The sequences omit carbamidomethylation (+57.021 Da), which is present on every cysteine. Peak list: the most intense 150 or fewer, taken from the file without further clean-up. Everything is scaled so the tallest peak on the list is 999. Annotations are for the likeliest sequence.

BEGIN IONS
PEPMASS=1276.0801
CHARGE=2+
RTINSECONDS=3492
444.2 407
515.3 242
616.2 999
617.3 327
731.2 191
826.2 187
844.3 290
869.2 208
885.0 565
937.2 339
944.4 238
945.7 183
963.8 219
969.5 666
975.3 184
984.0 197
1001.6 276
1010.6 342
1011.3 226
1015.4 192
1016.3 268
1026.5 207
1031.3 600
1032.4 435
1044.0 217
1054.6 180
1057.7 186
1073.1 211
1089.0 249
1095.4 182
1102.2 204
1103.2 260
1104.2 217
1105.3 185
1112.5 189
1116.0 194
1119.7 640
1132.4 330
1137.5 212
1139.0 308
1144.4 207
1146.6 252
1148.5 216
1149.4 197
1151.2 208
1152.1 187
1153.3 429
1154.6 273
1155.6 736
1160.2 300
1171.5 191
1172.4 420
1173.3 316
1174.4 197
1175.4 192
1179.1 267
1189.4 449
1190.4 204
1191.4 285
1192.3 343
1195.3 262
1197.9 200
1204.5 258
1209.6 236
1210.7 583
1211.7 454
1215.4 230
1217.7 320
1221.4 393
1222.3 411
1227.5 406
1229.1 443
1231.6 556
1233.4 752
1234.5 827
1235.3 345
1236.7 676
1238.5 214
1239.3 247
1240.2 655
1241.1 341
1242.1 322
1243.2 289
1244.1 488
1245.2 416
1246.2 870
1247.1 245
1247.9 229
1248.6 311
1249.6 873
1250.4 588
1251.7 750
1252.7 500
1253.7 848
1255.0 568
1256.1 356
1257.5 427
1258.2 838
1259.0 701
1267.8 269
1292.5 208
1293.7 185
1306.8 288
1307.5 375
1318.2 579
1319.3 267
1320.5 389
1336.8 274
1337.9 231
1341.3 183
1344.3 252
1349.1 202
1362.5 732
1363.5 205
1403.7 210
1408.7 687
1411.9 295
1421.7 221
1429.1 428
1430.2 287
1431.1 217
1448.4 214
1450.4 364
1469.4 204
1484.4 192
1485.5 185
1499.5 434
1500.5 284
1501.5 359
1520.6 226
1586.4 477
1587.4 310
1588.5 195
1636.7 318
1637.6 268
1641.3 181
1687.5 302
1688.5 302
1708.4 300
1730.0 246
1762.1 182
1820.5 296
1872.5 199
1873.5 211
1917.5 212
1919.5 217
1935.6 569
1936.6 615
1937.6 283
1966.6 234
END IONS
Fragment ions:
| m/z | ion |
|---|---|
| 444.2 | y4 |
| 515.3 | y5 |
| 616.2 | y6 |
| 617.3 | y6 isotope |
| 731.2 | y7 |
| 844.3 | y16²⁺ |
| 1010.6 | y19²⁺ |
| 1031.3 | y10 |
| 1032.4 | y10 isotope |
| 1132.4 | y11 |
| 1171.5 | b11-H2O |
| 1189.4 | b11 |
| 1190.4 | b11 isotope |
| 1215.4 | y12-H2O |
| 1233.4 | y12 |
| 1362.5 | y13 |
| 1363.5 | y13 isotope |
| 1499.5 | y14 |
| 1500.5 | y14 isotope |
| 1520.6 | b14 |
| 1586.4 | y15 |
| 1587.4 | y15 isotope |
| 1687.5 | y16 |
| 1688.5 | y16 isotope |
| 1935.6 | b18 |
| 1936.6 | b18 isotope |
Peptide call: EIAAFFGQTSHETTGGWDTAPDGR (prob. 0.85); EVAAFFAQTSHETTGGWDTAPDGR (prob. 0.15)
Modified residues: none
Calculated monoisotopic mass: 2550.1411 Da
Precursor error: +1.8 ppm
Backbone bonds with an ion: 12 of 23
Measured neutral mass: 2550.146 Da

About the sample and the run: Enzymatic digestion was performed using trypsin. How were the ions fragmented? By CID. Fragment masses are of low resolution, good to about 0.5 m/z.